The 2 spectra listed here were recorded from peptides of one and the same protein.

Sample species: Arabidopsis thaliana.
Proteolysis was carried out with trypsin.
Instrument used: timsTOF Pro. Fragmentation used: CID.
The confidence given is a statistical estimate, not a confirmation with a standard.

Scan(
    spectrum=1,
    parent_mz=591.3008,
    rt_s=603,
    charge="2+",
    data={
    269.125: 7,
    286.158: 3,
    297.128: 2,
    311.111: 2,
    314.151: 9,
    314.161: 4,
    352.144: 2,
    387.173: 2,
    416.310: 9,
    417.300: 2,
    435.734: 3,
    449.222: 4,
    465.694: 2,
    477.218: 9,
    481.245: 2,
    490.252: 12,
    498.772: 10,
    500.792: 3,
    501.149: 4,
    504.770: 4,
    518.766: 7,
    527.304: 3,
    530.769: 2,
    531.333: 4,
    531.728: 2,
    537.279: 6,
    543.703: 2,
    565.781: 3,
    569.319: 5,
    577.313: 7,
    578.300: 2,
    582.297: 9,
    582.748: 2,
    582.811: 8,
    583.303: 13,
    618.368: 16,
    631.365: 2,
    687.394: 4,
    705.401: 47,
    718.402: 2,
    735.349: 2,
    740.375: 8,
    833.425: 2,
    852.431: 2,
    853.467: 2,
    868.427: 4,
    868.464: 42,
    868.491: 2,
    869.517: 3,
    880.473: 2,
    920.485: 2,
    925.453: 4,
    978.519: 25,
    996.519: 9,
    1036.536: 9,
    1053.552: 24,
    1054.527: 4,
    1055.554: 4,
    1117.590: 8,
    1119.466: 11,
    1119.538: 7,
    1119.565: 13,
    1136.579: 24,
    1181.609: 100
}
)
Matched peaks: 531.33: y4, 618.37: y5 +S, 705.40: y6 +S, 868.46: y7 +Y, 996.52: y8 +Q, 498.77: y8 2+, 1053.55: y9 +G, 314.15: b3 +[+57.0215]-AGQ, 477.22: b4 +Y, 687.39: y6-H2O, 978.52: y8-H2O, 490.25: y8-NH3 2+, 518.77: y9-NH3 2+, 286.16: a3, 449.22: a4, 1181.61: prec
Best candidate: [+57.0215]-AGQYSSDLRK (probable, 85%)

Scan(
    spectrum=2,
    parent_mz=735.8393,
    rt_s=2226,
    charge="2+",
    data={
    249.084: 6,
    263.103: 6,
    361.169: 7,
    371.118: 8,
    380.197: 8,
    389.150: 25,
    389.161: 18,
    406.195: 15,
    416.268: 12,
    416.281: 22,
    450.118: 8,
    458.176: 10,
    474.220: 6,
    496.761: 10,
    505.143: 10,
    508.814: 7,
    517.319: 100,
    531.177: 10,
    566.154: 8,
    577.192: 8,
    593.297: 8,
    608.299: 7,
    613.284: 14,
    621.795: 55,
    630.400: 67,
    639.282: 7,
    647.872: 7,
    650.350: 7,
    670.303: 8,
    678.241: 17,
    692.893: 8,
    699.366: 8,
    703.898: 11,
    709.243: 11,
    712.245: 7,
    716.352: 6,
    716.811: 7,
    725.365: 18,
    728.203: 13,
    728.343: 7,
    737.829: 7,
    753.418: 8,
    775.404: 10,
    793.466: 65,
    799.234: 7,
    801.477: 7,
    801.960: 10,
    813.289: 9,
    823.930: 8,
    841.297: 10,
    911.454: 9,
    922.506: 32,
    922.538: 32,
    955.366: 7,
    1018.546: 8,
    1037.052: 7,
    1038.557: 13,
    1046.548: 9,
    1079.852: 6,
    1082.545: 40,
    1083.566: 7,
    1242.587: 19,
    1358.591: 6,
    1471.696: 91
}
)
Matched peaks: 416.27: y3 +QLR, 517.32: y4 +T, 630.40: y5 +I, 793.47: y6 +Y, 922.51: y7 +E, 1082.55: y8 +C[+57.0215], 1242.59: y9 +C[+57.0215], 621.80: y9 2+, 389.15: b3 +LDC[+57.0215], 678.24: b5 +C[+57.0215]E, 841.30: b6 +Y, 613.28: y9-NH3 2+, 670.30: y10-H2O 2+, 531.18: b4-H2O, 450.12: int C[+57.0215]C[+57.0215]E
Best candidate: LDC[+57.0215]C[+57.0215]EYITQLR (confident, 99%)

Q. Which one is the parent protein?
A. Complement C3 (C3, Q2UVX4, Bos taurus).